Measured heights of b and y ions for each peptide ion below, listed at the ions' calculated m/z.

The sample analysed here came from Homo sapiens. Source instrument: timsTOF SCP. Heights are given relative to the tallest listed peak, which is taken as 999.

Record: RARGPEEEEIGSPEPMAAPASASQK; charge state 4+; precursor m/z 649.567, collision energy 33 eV
275.171 854 y2
380.203 999 y8++
520.273 488 y5
527.749 701 b9++
529.769 762 y11++
591.310 511 y6
612.802 739 b11++
656.318 831 b12++
688.362 374 y7
759.400 831 y8
769.366 762 b14++
830.437 488 y9
954.449 785 b18++
961.477 343 y10

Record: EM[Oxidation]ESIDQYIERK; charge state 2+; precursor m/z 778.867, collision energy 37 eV
406.128 609 b3
493.160 999 b4
545.341 827 y4
708.404 666 y5
721.271 873 b6
836.462 678 y6
951.489 678 y7
1064.573 390 y8
1151.605 528 y9
1427.683 207 y11

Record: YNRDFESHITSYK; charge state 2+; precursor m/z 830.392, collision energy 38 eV
310.176 181 y2
397.208 684 y3
434.215 637 b3
498.256 999 y4
549.242 488 b4
611.340 645 y5
912.385 181 b7
964.473 559 y8
1162.528 692 b9

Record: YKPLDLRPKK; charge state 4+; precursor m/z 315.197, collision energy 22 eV
321.227 778 y5++
372.261 885 y3
378.740 784 y6++
435.282 999 y7++
528.362 670 y4
641.446 818 y5
756.473 228 y6
869.557 577 y7

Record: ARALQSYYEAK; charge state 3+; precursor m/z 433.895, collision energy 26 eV
299.183 793 b3
412.267 784 b4
540.325 702 b5
627.357 867 b6
760.351 999 y6

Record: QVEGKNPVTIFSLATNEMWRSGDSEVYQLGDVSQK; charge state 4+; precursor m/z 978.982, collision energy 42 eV
362.203 534 y3
426.732 999 b8++
461.272 373 y4
477.256 660 b9++
519.267 528 y9++
533.798 643 b10++
542.293 247 b5
607.332 723 b11++
633.320 425 y6
633.322 810 y11++
650.848 517 b12++
656.336 385 b6
742.909 562 b14++
746.404 500 y7
852.457 459 b8
874.463 333 y8
953.505 362 b9
977.469 471 y17++
980.496 362 b18++
1037.526 454 y9
1042.989 580 y18++
1213.658 138 b11
1215.056 218 y21++

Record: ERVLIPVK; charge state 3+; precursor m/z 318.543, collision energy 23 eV
246.181 826 y2
286.151 708 b2
343.234 858 y3
385.219 645 b3
498.303 999 b4

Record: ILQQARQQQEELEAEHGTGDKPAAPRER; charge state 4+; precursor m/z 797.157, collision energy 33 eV
462.772 993 y8++
483.293 823 b4
599.320 536 y11++
612.328 751 b10++
627.831 496 y12++
676.849 444 b11++
760.882 581 y14++
796.400 953 y15++
796.442 594 y7
797.913 999 b13++
1045.517 653 b18++
1046.506 666 y19++
1094.607 144 b9
1131.541 477 b20++

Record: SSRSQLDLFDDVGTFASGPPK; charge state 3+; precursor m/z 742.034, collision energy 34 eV
341.218 999 y3
485.272 670 y5
659.347 986 b6
804.425 880 y8
887.458 526 b8
942.442 618 b18++

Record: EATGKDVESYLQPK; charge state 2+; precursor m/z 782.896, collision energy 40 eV
244.166 999 y2
359.156 943 b4
485.308 759 y4
487.251 426 b5
602.278 870 b6
648.372 731 y5
701.346 462 b7
735.404 555 y6
963.515 407 y8
1078.542 92 y9
1321.627 564 b12

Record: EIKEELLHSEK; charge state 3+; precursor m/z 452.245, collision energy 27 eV
243.134 741 b2
276.155 735 y2
363.187 541 y3
428.232 690 y7++
492.753 999 y8++
500.246 309 y4
500.271 490 b4
556.801 774 y9++
613.330 496 y5
613.343 496 y10++
629.314 619 b5
726.414 612 y6
742.398 348 b6
855.457 380 y7
984.500 567 y8

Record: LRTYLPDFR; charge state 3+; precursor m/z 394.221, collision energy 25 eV
267.637 730 y4++
322.187 999 y2
324.197 505 b5++
371.240 555 b3
405.711 49 y6++
437.214 609 y3
534.267 571 y4
534.285 335 y8++
534.303 587 b4
647.351 555 y5
647.388 560 b5